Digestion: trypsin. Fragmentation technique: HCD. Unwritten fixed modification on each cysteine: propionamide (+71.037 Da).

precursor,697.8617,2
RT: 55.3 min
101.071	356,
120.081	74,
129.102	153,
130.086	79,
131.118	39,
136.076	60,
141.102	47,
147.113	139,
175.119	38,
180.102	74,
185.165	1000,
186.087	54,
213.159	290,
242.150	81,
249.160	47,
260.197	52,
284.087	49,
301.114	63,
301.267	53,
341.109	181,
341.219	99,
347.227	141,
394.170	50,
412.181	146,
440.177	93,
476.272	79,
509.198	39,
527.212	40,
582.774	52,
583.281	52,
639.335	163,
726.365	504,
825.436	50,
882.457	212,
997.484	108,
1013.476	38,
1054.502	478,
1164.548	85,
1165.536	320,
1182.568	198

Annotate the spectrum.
{"101.07": "immonium Q", "129.10": "y(1)-H2O", "130.09": "y(1)-NH3", "136.08": "immonium Y", "147.11": "y(1)", "185.17": "a(2)", "186.09": "int(QG)", "213.16": "b(2)", "242.15": "int(IQ)", "260.20": "y(2)", "301.11": "int(QGD)", "341.22": "b(3)", "347.23": "y(3)", "476.27": "y(4)", "582.77": "y(11)-H2O²⁺", "583.28": "y(11)-H2O²⁺+i", "639.34": "y(5)", "726.37": "y(6)", "825.44": "y(7)", "882.46": "y(8)", "997.48": "y(9)", "1054.50": "y(10)", "1164.55": "y(11)-H2O", "1165.54": "y(11)-NH3", "1182.57": "y(11)"}

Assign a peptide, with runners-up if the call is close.
VIQGDGVSYESLK (prob. 0.99)

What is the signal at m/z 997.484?
m/z 997.484 is due to y(9), that is, the last 9 residues (DGVSYESLK), charge 1+.

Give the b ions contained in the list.
b2 and b3.

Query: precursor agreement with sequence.
From the calculated m/z, 697.8617, an error of 0.0 ppm follows.

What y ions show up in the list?
y1, y2, y3, y4, y5, y6, y7, y8, y9, y10 and y11.